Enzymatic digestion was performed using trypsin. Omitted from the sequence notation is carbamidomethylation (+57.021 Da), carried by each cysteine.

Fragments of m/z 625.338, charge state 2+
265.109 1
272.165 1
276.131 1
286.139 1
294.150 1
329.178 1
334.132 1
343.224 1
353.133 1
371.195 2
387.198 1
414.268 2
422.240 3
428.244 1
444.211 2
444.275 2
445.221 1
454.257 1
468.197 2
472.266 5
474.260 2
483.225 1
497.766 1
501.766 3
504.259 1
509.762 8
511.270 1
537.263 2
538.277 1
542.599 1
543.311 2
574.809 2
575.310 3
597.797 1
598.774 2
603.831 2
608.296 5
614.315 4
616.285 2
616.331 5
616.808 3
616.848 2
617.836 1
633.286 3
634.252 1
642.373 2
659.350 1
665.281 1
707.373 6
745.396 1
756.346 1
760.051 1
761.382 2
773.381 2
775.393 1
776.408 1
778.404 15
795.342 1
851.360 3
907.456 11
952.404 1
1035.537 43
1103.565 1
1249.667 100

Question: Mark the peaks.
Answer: 422.240 -> y3 | 537.263 -> y4 | 608.296 -> y5 | 707.373 -> y6 | 778.404 -> y7 | 907.456 -> y8 | 1035.537 -> y9 | 574.809 -> y10²⁺ | 472.266 -> b4 | 543.311 -> b5 | 272.165 -> b5²⁺ | 642.373 -> b6 | 1103.565 -> b10 | 761.382 -> y7-NH3 | 445.221 -> y8-H2O²⁺ | 509.762 -> y9-NH3²⁺ | 454.257 -> b4-H2O | 616.331 -> p-H2O²⁺ | 1249.667 -> p | 286.139 -> int VAD | 329.178 -> int KEA | 428.244 -> int KEAV

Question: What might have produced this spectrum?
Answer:
1) TIKEAVADFQK - 99%

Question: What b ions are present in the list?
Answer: b4, b5, b6 and b10.

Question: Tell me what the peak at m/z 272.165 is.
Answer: The signal at m/z 272.165 is annotated b5²⁺: the first 5 residues (TIKEA), charge 2+.

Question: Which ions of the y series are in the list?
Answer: y3, y4, y5, y6, y7, y8, y9 and y10.

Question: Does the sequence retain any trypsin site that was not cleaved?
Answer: Number missed: 1, directly after K3.